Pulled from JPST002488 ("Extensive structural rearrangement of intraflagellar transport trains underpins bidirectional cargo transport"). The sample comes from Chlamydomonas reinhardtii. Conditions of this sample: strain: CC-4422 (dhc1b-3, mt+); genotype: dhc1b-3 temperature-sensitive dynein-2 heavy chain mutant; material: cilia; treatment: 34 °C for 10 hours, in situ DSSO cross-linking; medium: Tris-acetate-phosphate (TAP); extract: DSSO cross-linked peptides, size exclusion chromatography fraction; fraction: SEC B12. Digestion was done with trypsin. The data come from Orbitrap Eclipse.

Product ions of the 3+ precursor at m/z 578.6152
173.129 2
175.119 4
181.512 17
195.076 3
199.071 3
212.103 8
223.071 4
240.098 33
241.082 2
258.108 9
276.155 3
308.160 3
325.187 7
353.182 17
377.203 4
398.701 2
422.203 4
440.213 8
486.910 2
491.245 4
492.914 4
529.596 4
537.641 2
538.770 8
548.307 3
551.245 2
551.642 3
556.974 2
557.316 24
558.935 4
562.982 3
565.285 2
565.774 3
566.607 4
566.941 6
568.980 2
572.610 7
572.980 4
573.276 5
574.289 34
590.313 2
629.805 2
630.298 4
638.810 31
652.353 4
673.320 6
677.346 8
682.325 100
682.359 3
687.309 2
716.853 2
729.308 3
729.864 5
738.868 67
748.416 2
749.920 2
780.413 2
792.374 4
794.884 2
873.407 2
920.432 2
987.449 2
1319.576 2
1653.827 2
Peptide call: EQLSEARQDSVNTEK [99%]
Formula: C69H116N22O30
Monoisotopic mass: 1732.8228 Da
Precursor error: +0.6 ppm
Explained intensity: 71%
Protein: Flagellar associated protein (CHLRE_02g077600v5, A0A2K3E0D7)
Protein's organism: Chlamydomonas reinhardtii
Measured neutral mass: 1732.824 Da
Residues whose order the peaks leave open: E1-Q2, E14-K15
Fragment assignments:
y12 2+: 682.325
y13 2+: 738.868
y10 2+: 574.289
b2-H2O: 240.098
y11 2+: 638.810
b3-H2O: 353.182
b2: 258.108
b4-H2O: 440.213
y6: 677.346
y9 2+: 538.770
parent-H2O 3+: 572.610
y12-H2O 2+: 673.320
y13-H2O 2+: 729.864
y4: 491.245
y13 3+: 492.914
y3: 377.203
y11-NH3 2+: 630.298
y7: 792.374
y10-NH3 2+: 565.774
y2: 276.155
y8: 920.432
y11-H2O 2+: 629.805
y5: 590.313
y10-H2O 2+: 565.285
b2-NH3: 241.082
b7-H2O 2+: 398.701